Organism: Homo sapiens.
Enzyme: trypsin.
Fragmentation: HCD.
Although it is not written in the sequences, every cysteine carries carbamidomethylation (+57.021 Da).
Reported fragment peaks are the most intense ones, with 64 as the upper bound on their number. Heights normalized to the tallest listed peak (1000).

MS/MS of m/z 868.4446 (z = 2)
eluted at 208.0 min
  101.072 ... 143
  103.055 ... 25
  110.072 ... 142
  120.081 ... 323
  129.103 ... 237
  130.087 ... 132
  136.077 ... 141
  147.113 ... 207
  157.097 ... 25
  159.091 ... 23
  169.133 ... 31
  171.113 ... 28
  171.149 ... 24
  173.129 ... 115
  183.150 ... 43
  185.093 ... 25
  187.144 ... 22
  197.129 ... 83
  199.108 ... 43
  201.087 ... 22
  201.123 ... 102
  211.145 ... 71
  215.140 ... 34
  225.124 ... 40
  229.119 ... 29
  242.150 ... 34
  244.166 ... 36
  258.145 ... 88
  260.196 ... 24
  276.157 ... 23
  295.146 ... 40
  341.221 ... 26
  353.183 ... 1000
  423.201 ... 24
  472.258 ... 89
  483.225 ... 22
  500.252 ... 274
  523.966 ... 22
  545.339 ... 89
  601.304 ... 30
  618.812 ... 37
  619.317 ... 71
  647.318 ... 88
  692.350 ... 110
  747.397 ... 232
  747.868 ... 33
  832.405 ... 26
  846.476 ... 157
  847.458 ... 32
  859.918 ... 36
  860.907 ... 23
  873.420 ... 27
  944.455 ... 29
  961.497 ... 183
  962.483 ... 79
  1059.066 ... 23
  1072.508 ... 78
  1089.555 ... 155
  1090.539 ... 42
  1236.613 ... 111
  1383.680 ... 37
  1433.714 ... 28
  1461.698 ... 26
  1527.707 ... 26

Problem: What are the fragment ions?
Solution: 101.072 = imm. Q | 120.081 = imm. F | 129.103 = y1-18 | 130.087 = y1-17 | 147.113 = y1 | 197.129 = a2 | 225.124 = b2 | 242.150 = internal-LQ | 258.145 = y2-18 | 276.157 = y2 | 295.146 = internal-FF | 353.183 = b3 | 423.201 = internal-QFF | 472.258 = a4 | 483.225 = b4-17 | 500.252 = b4 | 545.339 = y4 | 618.812 = y10(2+) | 647.318 = b5 | 692.350 = y11(2+) | 747.397 = y6 | 747.868 = y12-17(2+) | 846.476 = y7 | 859.918 = precursor-17(2+) | 944.455 = y8-17 | 961.497 = y8 | 1072.508 = y9-17 | 1089.555 = y9 | 1236.613 = y10 | 1383.680 = y11

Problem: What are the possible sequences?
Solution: [Gln->pyro-Glu]-QLQFFQDVSDRIEK (confidence 0.90)

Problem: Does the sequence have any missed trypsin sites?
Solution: 1 (after R11).

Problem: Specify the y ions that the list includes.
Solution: y1, y2, y4, y6, y7, y8, y9, y10 and y11.

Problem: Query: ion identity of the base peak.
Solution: You are looking at b3 at m/z 353.183, which corresponds to the first 3 residues (QLQ), charge 1+.